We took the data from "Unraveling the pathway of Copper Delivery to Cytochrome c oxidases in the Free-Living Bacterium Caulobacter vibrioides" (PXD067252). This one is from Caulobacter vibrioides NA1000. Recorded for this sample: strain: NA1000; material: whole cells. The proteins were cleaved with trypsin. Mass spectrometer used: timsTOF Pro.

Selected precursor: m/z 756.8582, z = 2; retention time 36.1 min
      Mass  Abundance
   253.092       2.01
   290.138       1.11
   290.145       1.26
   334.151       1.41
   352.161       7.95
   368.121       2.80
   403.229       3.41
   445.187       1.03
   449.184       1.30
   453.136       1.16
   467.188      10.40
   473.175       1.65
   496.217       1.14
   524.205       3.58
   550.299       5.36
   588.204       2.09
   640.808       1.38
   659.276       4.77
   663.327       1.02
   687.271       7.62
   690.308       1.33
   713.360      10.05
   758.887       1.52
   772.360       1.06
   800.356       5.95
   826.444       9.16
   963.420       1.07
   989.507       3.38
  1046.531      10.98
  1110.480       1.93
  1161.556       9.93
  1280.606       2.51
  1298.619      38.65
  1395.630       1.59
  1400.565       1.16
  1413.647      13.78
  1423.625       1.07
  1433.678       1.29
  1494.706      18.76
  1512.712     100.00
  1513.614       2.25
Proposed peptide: VDHDGYIYFIDR
ID confidence: 0.99
PTMs: none
Elemental formula: C70H97N17O21
Monoisotopic mass: 1511.7045 Da
Precursor error: -1.7 ppm
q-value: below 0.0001
Organism: Caulobacter vibrioides
Measured neutral mass: 1511.702 Da
Labelled peaks:
290.145,y2
403.229,y3
550.299,y4
713.360,y5
826.444,y6
989.507,y7
1046.531,y8
1161.556,y9
1298.619,y10
1413.647,y11
352.161,b3
467.188,b4
524.205,b5
687.271,b6
800.356,b7
963.420,b8
1110.480,b9
1280.606,y10-H2O
640.808,y10-H2O++
1395.630,y11-H2O
334.151,b3-H2O
496.217,a5
659.276,a6
772.360,a7
1512.712,precursor
253.092,int(DH)
368.121,int(DHD)
473.175,int(HDGY)